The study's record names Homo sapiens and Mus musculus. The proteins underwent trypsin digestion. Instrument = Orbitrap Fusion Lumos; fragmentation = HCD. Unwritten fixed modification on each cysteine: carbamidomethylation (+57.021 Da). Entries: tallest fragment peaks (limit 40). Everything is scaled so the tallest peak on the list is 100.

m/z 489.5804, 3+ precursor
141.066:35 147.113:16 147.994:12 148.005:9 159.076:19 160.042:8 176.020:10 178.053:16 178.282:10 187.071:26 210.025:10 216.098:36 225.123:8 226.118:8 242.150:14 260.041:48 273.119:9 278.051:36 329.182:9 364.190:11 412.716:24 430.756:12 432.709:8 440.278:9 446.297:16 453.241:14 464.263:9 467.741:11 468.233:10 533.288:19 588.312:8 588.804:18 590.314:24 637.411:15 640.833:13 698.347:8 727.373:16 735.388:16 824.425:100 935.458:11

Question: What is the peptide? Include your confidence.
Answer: ADSQLQPHGGDLTK
Confidence in the match: confident, 99%

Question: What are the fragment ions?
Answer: 147.113 (y1) | 533.288 (y5) | 590.314 (y6) | 727.373 (y7) | 364.190 (y7++) | 824.425 (y8) | 412.716 (y8++) | 640.833 (y12++) | 698.347 (y13++) | 187.071 (b2) | 935.458 (y9-NH3) | 467.741 (y9-H2O++) | 468.233 (y9-NH3++) | 588.312 (y11-H2O++) | 588.804 (y11-NH3++) | 159.076 (a2) | 216.098 (internal-SQ) | 226.118 (internal-QP) | 242.150 (internal-QL) | 329.182 (internal-SQL)

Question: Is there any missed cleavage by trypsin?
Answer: No, none.

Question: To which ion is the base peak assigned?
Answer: The signal at m/z 824.425 corresponds to y8, namely the last 8 residues (PHGGDLTK), charge 1+.

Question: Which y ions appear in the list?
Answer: y1, y5, y6, y7, y8, y12 and y13.